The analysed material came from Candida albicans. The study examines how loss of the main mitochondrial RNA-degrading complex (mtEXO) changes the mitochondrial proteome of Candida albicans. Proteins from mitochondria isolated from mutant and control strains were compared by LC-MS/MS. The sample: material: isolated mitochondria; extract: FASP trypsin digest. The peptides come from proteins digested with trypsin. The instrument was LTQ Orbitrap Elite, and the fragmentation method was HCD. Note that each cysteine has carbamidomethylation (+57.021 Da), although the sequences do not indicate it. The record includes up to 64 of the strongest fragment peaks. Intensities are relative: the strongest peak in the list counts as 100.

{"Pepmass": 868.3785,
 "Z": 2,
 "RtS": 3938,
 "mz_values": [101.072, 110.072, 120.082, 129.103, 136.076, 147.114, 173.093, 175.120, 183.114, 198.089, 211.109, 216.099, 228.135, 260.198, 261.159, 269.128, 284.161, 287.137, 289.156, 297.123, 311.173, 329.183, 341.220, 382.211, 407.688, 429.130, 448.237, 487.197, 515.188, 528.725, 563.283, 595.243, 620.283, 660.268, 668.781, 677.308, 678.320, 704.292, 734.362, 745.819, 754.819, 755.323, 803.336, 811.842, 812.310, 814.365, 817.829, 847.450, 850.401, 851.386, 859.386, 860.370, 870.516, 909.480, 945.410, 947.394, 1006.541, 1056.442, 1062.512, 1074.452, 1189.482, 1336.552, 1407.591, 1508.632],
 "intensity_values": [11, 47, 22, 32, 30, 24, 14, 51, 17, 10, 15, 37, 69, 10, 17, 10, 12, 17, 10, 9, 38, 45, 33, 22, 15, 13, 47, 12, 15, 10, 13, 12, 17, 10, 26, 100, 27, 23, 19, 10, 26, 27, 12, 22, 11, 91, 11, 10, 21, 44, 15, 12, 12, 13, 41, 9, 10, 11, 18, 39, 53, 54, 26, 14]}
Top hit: INTAFDEMHGGDCIR, 0.90
PTMs: only the fixed ones | Chemical formula: C71H110N22O25S2 | Theoretical neutral mass: 1734.7454 Da | Bonds covered: 12 of 14 | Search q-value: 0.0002 | From protein: S-(hydroxymethyl)glutathione dehydrogenase (FDH3, A0A1D8PU61) | Residues: 361-375 | Observed mass: 1734.742 Da | Order taken from the database: G11-D12, C13-I14
Peak annotations: 110.072 = imm(H), 120.082 = imm(F), 173.093 = int. TA, 175.120 = y1, 198.089 = int. NT-H2O, 211.109 = b2-NH3, 216.099 = int. NT, 228.135 = b2, 269.128 = int. NTA-H2O, 287.137 = int. NTA, 311.173 = b3-H2O, 329.183 = b3, 382.211 = b4-H2O, 407.688 = y7++, 448.237 = y3, 528.725 = y9-H2O++, 595.243 = y10++, 620.283 = y5, 668.781 = y11++, 677.308 = y6, 704.292 = y12++, 745.819 = y13-H2O++, 754.819 = y13++, 755.323 = y13++ 13C, 803.336 = y14-NH3++, 811.842 = y14++, 814.365 = y7, 859.386 = precursor-H2O++, 945.410 = y8, 1056.442 = y9-H2O, 1074.452 = y9, 1189.482 = y10, 1336.552 = y11, 1407.591 = y12, 1508.632 = y13